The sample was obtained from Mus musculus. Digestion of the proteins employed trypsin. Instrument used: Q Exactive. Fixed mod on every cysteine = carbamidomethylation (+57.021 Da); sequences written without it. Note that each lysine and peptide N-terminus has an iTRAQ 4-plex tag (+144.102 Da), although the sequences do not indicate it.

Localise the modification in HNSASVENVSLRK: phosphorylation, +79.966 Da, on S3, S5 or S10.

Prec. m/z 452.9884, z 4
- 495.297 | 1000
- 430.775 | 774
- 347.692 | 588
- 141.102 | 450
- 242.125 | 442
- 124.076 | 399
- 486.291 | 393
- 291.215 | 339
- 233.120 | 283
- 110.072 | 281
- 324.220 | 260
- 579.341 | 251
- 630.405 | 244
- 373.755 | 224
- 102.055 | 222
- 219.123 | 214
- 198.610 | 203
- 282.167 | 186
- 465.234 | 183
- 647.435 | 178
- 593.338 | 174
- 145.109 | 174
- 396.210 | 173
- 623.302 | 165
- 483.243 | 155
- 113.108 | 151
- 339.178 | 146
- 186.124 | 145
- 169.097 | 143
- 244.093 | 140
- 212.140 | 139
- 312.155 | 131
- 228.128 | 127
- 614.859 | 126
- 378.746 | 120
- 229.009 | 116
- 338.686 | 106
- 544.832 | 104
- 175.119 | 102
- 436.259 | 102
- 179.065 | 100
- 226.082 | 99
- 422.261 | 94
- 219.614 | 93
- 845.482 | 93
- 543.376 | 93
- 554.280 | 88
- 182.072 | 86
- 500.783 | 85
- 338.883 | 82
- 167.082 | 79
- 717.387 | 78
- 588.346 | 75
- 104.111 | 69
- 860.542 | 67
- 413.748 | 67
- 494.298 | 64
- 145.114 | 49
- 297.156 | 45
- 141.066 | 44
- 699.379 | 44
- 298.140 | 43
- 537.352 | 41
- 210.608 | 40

The site is S5: HNSAS[+79.9663]VENVSLRK. Compatible with b3^2+ at 242.125, b3 at 483.243 and b4 at 554.280: S5. Not compatible: S3. Modification at S5 explains y4^2+ at 324.220, y6^2+ at 430.775 and y7^2+ at 495.297; modification at S10 does not.

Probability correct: 99%
Ion assignments:
102.055  E immonium
110.072  H immonium
145.109  intact tag
198.610  b2^2+
226.082  int EN-18
233.120  b3-18^2+
242.125  b3^2+
244.093  int EN
282.167  b1
291.215  y1
312.155  b5-98^2+
324.220  y4^2+
373.755  y5^2+
396.210  b2
422.261  y6-17^2+
430.775  y6^2+
465.234  b3-18
483.243  b3
486.291  y7-18^2+
495.297  y7^2+
543.376  y3-17
544.832  y8^2+
554.280  b4
579.341  y9-98^2+
614.859  y10-98^2+
623.302  b5-98
630.405  y4-17
647.435  y4
860.542  y6